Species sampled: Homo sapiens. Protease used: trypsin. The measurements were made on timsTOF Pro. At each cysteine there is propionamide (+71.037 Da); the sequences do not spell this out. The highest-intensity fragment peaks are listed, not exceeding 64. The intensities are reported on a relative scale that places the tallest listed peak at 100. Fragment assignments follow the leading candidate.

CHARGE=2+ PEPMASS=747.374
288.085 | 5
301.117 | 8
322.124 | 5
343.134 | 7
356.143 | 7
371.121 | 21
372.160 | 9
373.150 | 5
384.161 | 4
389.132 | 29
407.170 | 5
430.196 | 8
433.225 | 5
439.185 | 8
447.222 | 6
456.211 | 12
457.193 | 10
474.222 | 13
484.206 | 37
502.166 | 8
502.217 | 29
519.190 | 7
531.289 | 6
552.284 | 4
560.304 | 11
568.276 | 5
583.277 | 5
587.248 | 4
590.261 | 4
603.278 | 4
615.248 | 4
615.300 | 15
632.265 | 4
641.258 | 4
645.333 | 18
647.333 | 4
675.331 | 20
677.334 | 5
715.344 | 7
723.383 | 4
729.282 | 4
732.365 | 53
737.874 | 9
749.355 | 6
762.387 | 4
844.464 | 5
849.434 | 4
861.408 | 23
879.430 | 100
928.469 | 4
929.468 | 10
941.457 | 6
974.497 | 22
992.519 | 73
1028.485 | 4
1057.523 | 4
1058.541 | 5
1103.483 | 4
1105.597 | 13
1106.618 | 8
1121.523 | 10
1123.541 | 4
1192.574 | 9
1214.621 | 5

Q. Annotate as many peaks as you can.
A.
y(7) 879.430
y(8) 992.519
y(6) 732.365
b(5)-H2O 484.206
b(5) 502.217
b(4) 389.132
b(4)-H2O 371.121
y(5) 645.333
b(6) 615.300
a(5) 474.222
y(9) 1105.597
y(6)-NH3 715.344
y(4) 531.289
b(3) 288.085

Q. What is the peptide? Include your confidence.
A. DGDTIIFSNVQER
Estimated confidence: very high, 99%

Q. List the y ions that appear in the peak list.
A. y4, y5, y6, y7, y8 and y9.